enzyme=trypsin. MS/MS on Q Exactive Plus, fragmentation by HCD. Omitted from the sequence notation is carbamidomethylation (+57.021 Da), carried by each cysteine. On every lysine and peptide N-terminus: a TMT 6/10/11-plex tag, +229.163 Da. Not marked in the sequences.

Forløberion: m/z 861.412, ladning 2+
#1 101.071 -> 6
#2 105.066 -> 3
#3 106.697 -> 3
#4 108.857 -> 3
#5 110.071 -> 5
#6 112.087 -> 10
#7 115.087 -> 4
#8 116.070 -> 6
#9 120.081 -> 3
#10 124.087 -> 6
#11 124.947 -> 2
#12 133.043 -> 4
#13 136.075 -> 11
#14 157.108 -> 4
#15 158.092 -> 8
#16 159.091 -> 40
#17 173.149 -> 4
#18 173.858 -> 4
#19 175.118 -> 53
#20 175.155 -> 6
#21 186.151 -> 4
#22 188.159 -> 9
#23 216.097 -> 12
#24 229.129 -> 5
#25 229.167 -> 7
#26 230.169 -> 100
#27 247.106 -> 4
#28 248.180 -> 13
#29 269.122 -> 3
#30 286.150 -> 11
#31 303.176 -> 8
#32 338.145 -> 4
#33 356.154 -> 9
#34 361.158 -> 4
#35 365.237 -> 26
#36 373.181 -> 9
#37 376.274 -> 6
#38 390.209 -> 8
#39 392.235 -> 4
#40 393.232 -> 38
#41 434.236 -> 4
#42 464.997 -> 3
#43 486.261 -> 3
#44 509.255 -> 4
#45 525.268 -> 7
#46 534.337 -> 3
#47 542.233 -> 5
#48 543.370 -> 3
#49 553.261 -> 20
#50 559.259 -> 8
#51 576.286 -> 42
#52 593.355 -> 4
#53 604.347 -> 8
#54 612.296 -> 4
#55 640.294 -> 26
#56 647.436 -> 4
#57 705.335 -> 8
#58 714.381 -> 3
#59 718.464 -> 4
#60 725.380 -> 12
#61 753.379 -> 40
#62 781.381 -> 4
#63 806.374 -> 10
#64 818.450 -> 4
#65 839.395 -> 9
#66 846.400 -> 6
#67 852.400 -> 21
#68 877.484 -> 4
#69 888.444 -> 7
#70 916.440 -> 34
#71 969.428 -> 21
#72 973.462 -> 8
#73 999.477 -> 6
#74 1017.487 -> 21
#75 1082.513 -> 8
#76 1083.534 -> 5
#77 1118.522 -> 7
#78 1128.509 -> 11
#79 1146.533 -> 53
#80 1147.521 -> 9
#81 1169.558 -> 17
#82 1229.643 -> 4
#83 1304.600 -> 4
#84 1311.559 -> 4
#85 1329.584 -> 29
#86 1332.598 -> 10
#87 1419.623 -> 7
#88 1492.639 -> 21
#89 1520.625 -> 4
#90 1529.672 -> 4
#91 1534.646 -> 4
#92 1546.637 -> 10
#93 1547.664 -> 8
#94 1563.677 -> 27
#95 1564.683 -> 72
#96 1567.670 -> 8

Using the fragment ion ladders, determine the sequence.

The precursor at m/z 861.412 with charge 2+ has a neutral mass of 1720.809 Da.

y-ion series, C-terminus onward, starting at 19.018 (water plus a proton):
y1 175.118: +156.100 = R
y2 303.176: +128.058 = Q
y3 390.209: +87.033 = S
y4 576.286: +186.077 = W
y5 705.335: +129.049 = E
y6 806.374: +101.039 = T
y8 1082.513: +276.139 = a gap consistent with L/I + Y
y9 1169.558: +87.045 = S
y10 1329.584: +160.026 = C(+57.02)
From the end of the y ladder to the whole peptide (MH+): 392.23 = Y with the terminal +229.16

b series (read from the N-terminus; start 1.007, a proton):
b1 393.232: +392.225 = Y with the terminal +229.16
b2 553.261: +160.029 = C(+57.02)
b3 640.294: +87.033 = S
b4 753.379: +113.085 = L/I
b5 916.440: +163.061 = Y
b6 1017.487: +101.047 = T
b7 1146.533: +129.046 = E
b8 1332.598: +186.065 = W
Spacing between the final b ion and MH+ minus water: 371.21 = an unassigned stretch

The match is the peptide YCSLYTEWSQR. Its calculated mass is 1720.808 Da. The mass differences alone cannot distinguish L from I.

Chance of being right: 0.99
Assigned peaks:
230.169,intact tag
175.118,y1
1146.533,b7
576.286,y4
753.379,b4
159.091,immonium W
393.232,b1
916.440,b5
1329.584,y10
640.294,b3
365.237,a1
1017.487,b6
852.400,precursor-18(2+)
553.261,b2
1169.558,y9
216.097,SQ internal
725.380,a4
136.075,immonium Y
1128.509,b7-18
286.150,y2-17
806.374,y6
1332.598,b8
112.087,immonium R-17
373.181,y3-17
158.092,y1-17
559.259,y4-17
303.176,y2
705.335,y5
1082.513,y8
390.209,y3
525.268,a2
888.444,a5
101.071,immonium Q
999.477,b6-18
612.296,a3
133.043,immonium C(cam)
157.108,y1-18